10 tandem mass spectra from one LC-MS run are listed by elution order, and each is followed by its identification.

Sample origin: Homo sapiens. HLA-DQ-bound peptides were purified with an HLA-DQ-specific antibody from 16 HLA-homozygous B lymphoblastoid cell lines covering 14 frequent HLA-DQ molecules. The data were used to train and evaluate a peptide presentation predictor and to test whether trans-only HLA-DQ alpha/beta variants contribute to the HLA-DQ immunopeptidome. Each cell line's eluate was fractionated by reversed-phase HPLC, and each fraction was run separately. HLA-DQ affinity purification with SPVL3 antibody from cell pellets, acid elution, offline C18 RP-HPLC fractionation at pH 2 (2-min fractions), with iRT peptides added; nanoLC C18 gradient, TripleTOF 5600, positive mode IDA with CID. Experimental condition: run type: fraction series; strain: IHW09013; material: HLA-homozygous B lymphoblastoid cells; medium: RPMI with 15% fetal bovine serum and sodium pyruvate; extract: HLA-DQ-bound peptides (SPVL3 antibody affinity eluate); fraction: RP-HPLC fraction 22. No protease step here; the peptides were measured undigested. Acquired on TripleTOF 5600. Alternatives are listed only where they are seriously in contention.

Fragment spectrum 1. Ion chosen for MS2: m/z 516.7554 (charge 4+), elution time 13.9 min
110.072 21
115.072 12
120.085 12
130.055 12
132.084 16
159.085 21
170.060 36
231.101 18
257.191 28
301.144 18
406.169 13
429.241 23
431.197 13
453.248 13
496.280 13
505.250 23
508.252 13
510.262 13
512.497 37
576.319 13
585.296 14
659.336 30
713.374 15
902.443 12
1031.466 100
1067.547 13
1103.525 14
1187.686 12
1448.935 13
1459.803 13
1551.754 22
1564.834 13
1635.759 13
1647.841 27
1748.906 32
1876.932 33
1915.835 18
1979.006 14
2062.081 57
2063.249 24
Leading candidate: WELLNHAQEHFGKDKPD (90%)
Modified residues: none
Mass error: +3.1 ppm
Explained intensity: 24%
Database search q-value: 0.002
Fragment annotation:
m/z 231.101: y(2)
m/z 659.336: y(6)
m/z 508.252: y(13)^3+
m/z 1635.759: y(14)
m/z 1748.906: y(15)
m/z 585.296: y(5)-17
m/z 1103.525: b(9)-18
m/z 512.497: parent-17^4+
m/z 110.072: immonium H
m/z 120.085: immonium F

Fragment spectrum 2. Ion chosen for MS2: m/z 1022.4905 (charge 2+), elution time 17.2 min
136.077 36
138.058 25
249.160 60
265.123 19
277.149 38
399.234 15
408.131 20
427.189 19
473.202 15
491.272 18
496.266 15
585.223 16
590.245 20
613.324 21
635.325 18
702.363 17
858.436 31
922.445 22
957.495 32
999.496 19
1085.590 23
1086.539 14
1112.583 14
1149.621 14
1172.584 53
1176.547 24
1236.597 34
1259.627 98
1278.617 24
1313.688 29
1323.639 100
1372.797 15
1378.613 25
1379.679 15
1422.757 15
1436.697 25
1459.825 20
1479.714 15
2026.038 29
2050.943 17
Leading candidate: LYEDSLSSQVRTQM(ox)ELE (90%)
Modified residues: oxidation on M14
Mass error: +9.7 ppm
Explained intensity: 55%
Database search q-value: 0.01
Fragment annotation:
m/z 922.445: y(7)
m/z 1236.597: y(10)
m/z 1323.639: y(11)
m/z 1436.697: y(12)
m/z 277.149: b(2)
m/z 1278.617: b(11)
m/z 1379.679: b(12)
m/z 858.436: y(7)-64
m/z 957.495: y(8)-64
m/z 1172.584: y(10)-64
m/z 1259.627: y(11)-64
m/z 590.245: b(5)-18
m/z 249.160: a(2)
m/z 136.077: immonium Y

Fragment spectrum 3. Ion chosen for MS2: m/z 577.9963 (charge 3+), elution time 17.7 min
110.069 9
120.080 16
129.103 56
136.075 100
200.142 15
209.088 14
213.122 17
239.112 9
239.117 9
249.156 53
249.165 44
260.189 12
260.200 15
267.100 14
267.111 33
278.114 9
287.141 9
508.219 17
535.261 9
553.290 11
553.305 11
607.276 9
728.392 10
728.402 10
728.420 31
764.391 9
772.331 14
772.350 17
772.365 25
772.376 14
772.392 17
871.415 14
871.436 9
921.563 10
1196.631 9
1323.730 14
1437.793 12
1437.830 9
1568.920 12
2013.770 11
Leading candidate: YLYNKETKLFTAKL (90%)
Modified residues: none
Mass error: +3.7 ppm
Explained intensity: 35%
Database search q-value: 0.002
Fragment annotation:
m/z 260.200: y(2)
m/z 921.563: y(8)
m/z 728.420: y(12)^2+
m/z 1568.920: y(13)
m/z 1437.793: y(12)-18
m/z 728.392: b(12)-17^2+
m/z 249.156: a(2)
m/z 120.080: immonium F
m/z 136.075: immonium Y

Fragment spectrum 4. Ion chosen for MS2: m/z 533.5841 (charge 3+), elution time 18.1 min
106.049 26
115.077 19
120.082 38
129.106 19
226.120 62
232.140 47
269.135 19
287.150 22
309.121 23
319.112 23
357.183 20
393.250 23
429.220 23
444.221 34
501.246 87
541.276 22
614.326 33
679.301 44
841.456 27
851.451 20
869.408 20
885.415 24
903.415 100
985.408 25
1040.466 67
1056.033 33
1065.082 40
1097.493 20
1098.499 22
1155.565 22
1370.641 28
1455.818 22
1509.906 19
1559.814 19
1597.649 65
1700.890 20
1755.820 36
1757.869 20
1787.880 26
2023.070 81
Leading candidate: LQWMHGCELGPDGR (99%)
Modified residues: none
Mass error: +10.9 ppm
Explained intensity: 38%
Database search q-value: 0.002
Fragment annotation:
m/z 232.140: y(2)
m/z 444.221: y(4)
m/z 501.246: y(5)
m/z 614.326: y(6)
m/z 903.415: y(9)
m/z 1040.466: y(10)
m/z 679.301: y(12)^2+
m/z 985.408: b(8)
m/z 1098.499: b(9)
m/z 885.415: y(9)-18
m/z 541.276: b(4)-18

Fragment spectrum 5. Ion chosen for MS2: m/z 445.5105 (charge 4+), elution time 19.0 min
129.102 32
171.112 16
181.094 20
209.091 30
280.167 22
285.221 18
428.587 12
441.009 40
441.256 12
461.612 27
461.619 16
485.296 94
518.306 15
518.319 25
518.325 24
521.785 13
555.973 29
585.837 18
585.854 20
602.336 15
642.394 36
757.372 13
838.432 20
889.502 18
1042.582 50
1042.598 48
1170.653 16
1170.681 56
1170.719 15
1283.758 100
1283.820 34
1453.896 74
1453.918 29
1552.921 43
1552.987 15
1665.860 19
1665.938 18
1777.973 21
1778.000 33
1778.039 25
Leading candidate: EPVAVLKANRVWGALR (90%)
Modified residues: none
Mass error: -10.5 ppm
Explained intensity: 55%
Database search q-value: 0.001
Fragment annotation:
m/z 602.336: y(5)
m/z 1042.598: y(9)
m/z 521.785: y(9)^2+
m/z 1170.681: y(10)
m/z 585.854: y(10)^2+
m/z 1283.758: y(11)
m/z 642.394: y(11)^2+
m/z 428.587: y(11)^3+
m/z 461.619: y(12)^3+
m/z 1453.896: y(13)
m/z 485.296: y(13)^3+
m/z 1552.921: y(14)
m/z 518.319: y(14)^3+
m/z 209.091: b(2)-18
m/z 441.009: parent-18^4+
m/z 441.256: parent-17^4+
m/z 171.112: internal VA

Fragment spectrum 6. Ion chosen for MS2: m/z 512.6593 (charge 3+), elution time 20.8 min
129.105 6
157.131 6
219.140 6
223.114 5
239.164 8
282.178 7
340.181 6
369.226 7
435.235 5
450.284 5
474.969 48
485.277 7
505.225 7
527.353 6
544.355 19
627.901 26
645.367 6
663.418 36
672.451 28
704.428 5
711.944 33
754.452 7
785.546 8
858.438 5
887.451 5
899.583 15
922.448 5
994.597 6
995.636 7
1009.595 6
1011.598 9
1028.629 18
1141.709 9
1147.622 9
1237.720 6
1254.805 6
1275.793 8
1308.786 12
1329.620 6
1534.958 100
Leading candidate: LPALLENLKLRKQ (99%)
Modified residues: none
Mass error: +0.1 ppm
Explained intensity: 54%
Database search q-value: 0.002
Fragment annotation:
m/z 544.355: y(4)
m/z 672.451: y(5)
m/z 785.546: y(6)
m/z 899.583: y(7)
m/z 450.284: y(7)^2+
m/z 1028.629: y(8)
m/z 1141.709: y(9)
m/z 1254.805: y(10)
m/z 627.901: y(10)^2+
m/z 663.418: y(11)^2+
m/z 711.944: y(12)^2+
m/z 474.969: y(12)^3+
m/z 282.178: b(3)
m/z 1011.598: y(8)-17
m/z 1308.786: y(11)-17
m/z 485.277: internal ENLK

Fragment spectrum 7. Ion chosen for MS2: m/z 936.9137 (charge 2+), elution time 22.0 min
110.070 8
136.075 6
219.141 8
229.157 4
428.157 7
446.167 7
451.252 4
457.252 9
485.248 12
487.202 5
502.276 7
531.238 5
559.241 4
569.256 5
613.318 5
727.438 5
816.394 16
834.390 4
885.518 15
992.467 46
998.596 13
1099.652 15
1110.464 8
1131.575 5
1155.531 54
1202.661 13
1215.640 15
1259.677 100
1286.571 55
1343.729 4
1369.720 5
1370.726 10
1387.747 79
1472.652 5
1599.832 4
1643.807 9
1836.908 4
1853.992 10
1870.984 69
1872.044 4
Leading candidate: IDDGWMYGTVERTGDTG (90%)
Modified residues: none
Mass error: +7.1 ppm
Explained intensity: 28%
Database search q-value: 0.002
Fragment annotation:
m/z 834.390: y(8)
m/z 992.467: y(10)
m/z 1155.531: y(11)
m/z 1286.571: y(12)
m/z 1472.652: y(13)
m/z 816.394: y(8)-18
m/z 136.075: immonium Y

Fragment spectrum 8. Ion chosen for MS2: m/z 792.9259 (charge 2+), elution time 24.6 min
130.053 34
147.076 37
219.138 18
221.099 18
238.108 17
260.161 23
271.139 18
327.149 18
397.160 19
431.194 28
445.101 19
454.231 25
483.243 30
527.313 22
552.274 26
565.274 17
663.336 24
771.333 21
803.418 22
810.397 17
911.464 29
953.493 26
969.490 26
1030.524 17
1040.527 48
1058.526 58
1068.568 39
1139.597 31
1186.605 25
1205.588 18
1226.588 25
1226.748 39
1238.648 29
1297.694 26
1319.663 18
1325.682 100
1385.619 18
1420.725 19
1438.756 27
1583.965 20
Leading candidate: SGALTSGVHTFPAVLQ (90%)
Modified residues: none
Mass error: +4.1 ppm
Explained intensity: 53%
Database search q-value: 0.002
Fragment annotation:
m/z 147.076: y(1)
m/z 260.161: y(2)
m/z 527.313: y(5)
m/z 1068.568: y(10)
m/z 810.397: b(9)
m/z 911.464: b(10)
m/z 1058.526: b(11)
m/z 1226.588: b(13)
m/z 1325.682: b(14)
m/z 663.336: b(14)^2+
m/z 1438.756: b(15)
m/z 130.053: y(1)-17
m/z 1238.648: y(12)-18
m/z 1040.527: b(11)-18
m/z 1420.725: b(15)-18
m/z 1030.524: a(11)
m/z 1297.694: a(14)

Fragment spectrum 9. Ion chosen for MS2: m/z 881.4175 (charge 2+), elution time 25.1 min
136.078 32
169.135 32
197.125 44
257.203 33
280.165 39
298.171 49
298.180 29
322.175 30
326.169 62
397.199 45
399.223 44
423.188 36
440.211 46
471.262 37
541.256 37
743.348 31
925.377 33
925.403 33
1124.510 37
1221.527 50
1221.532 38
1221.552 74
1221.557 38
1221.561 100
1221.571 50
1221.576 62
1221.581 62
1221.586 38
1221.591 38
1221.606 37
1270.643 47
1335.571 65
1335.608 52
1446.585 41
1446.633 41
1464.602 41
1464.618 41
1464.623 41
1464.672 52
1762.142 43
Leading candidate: TPVENPAQIREMFDD (90%)
Modified residues: none
Mass error: +9.4 ppm
Explained intensity: 19%
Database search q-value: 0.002
Fragment annotation:
m/z 925.403: y(7)
m/z 1124.510: y(9)
m/z 1221.557: y(10)
m/z 1335.608: y(11)
m/z 1464.623: y(12)
m/z 298.180: b(3)
m/z 541.256: b(5)
m/z 1446.633: y(12)-18
m/z 280.165: b(3)-18

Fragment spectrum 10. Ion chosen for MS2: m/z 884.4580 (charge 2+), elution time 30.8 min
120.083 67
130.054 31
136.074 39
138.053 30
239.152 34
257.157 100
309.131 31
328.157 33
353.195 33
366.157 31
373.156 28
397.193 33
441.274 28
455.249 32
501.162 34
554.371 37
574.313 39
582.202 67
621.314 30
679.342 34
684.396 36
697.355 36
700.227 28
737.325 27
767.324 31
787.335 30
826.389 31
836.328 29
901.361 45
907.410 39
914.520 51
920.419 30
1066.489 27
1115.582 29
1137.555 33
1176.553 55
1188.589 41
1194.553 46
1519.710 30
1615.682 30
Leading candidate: (pyro)-QYGFCKGSVIQKALGGE (90%)
Modified residues: cyclisation to pyroglutamate on the N-terminus
Mass error: +20.0 ppm
Explained intensity: 37%
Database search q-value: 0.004
Fragment annotation:
m/z 574.313: y(6)
m/z 914.520: y(9)
m/z 582.202: b(5)
m/z 767.324: b(7)
m/z 1066.489: b(10)
m/z 1194.553: b(11)
m/z 697.355: b(13)^2+
m/z 130.054: y(1)-18
m/z 836.328: b(8)-18
m/z 1176.553: b(11)-18
m/z 441.274: internal IQKA
m/z 120.083: immonium F
m/z 136.074: immonium Y